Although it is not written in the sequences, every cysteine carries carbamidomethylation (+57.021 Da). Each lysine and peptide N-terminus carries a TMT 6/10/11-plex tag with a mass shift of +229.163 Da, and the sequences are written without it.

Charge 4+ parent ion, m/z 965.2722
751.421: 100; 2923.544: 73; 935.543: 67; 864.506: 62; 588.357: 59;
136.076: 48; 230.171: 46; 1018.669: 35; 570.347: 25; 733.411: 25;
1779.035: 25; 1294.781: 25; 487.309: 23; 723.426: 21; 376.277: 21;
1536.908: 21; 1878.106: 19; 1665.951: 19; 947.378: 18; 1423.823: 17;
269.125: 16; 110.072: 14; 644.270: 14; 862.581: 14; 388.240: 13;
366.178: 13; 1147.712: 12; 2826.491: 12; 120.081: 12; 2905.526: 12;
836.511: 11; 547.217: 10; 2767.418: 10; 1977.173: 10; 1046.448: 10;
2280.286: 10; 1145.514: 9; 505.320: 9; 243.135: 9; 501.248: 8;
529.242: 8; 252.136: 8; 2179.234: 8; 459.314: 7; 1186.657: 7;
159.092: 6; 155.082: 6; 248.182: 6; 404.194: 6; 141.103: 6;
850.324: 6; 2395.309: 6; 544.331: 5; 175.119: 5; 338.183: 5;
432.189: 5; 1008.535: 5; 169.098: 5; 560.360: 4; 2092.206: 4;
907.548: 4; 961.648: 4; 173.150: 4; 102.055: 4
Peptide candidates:
1. GTVTYIAPPGNYDTSDVVLELEFEGVKEK | firm
PTMs: only the fixed ones; Elemental formula: C167[13C]12H280N35[15N]3O55; Error: +0.1 ppm; Backbone bonds with an ion: 24 of 28; Order taken from the database: G1-T2, P9-Y12
Peak labels: 102.055 (imm. E), 120.081 (imm. F), 136.076 (imm. Y), 141.103 (int AP-CO), 155.082 (int PG), 169.098 (int AP), 230.171 (whole tag), 243.135 (int LE), 252.136 (int PPG), 269.125 (int PGN), 366.178 (int PPGN), 376.277 (y1), 388.240 (b2), 432.189 (int PGNY), 459.314 (a3), 487.309 (b3), 505.320 (y2), 529.242 (int PPGNY), 547.217 (int PGNYD), 560.360 (a4), 570.347 (b4-H2O), 588.357 (b4), 644.270 (int PPGNYD), 723.426 (a5), 733.411 (b5-H2O), 751.421 (b5), 836.511 (a6), 862.581 (y3), 864.506 (b6), 907.548 (a7), 935.543 (b7), 961.648 (y4), 1018.669 (y5), 1147.712 (y6), 1294.781 (y7), 1423.823 (y8), 1536.908 (y9), 1665.951 (y10), 1779.035 (y11), 1878.106 (y12), 1977.173 (y13), 2092.206 (y14), 2179.234 (y15), 2280.286 (y16), 2395.309 (y17), 2826.491 (y21), 2905.526 (y22-H2O), 2923.544 (y22)

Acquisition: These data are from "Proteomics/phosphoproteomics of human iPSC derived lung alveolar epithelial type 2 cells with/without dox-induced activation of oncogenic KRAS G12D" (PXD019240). Species: Homo sapiens. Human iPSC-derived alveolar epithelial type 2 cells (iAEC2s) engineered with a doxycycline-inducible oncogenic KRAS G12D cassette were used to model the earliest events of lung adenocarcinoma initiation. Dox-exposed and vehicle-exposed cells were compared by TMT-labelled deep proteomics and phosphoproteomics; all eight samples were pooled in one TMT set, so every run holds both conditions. Recorded for this sample: strain: iPSC line with NKX2-1 GFP and SFTPC tdTomato reporters; material: iPSC-derived alveolar epithelial type 2 cells; genotype: doxycycline-inducible KRAS G12D in AAVS1; extract: whole proteome; tmt mix: doxycycline vs vehicle. Peptides were generated by digestion with trypsin. The spectra were recorded on Q Exactive HF-X. Multiply charged fragments may be listed at their singly charged m/z, since the data were charge-deconvoluted.